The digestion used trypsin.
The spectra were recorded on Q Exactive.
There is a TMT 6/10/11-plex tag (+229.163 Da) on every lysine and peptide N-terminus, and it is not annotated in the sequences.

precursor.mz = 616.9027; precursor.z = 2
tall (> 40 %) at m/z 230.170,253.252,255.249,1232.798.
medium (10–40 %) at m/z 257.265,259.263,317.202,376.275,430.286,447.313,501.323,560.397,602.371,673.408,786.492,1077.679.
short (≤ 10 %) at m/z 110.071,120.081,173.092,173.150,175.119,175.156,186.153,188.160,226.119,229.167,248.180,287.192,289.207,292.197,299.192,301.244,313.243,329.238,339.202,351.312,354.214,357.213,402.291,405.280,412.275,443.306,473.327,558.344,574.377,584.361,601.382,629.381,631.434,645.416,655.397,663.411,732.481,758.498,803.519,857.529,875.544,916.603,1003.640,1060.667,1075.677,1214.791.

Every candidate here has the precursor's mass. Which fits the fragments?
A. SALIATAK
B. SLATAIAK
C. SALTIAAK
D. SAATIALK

B

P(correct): 0.99
Explained peaks: y1 = 376.275 | y2 = 447.313 | y3 = 560.397 | y4 = 631.434 | y5 = 732.481 | y6 = 803.519 | y7 = 916.603 | b1 = 317.202 | b2 = 430.286 | b3 = 501.323 | b4 = 602.371 | b5 = 673.408 | b6 = 786.492 | b7 = 857.529 | b2-18 = 412.275 | b4-18 = 584.361 | b5-18 = 655.397 | a1 = 289.207 | a2 = 402.291 | a3 = 473.327 | a4 = 574.377 | a5 = 645.416 | a6 = 758.498 | precursor = 1232.798 | int LATA = 357.213 | intact tag = 230.170